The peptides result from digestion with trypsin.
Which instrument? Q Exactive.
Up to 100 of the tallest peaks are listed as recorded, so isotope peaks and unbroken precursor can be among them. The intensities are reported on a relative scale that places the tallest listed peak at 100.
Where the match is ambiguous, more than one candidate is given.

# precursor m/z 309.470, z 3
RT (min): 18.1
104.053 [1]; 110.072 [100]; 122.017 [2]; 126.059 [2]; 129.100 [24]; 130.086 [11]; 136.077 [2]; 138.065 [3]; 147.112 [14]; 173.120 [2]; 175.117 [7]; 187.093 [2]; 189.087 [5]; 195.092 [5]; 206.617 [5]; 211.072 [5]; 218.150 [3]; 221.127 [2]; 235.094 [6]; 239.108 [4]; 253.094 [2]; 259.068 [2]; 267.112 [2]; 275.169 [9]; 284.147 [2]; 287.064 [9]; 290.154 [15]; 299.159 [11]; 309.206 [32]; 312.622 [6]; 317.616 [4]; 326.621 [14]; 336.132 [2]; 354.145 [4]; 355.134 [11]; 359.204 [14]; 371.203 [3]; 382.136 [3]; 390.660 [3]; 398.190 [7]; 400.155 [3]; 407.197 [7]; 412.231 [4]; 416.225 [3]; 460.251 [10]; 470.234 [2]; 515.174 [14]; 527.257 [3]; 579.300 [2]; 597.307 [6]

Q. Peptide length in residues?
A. 8 residues in total.

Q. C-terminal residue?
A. Lysine (K).

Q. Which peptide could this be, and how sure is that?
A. HC(mmts)LDHGAK (confident, 99%)

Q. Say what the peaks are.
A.
110.07: H immonium
130.09: y1-NH3
147.11: y1
206.62: y4^2
218.15: y2
253.09: int DH
259.07: a2
275.17: y3
287.06: b2
317.62: b5-H2O^2
326.62: b5^2
355.13: b6^2
382.14: b3-H2O
412.23: y4
515.17: b4
527.26: y5

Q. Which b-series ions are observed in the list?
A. b2, b4, b5 and b6.

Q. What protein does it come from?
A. Phosphoglycerate kinase (PGK, P51903), residues 49 to 56 (other genes whose proteins hold it: 1).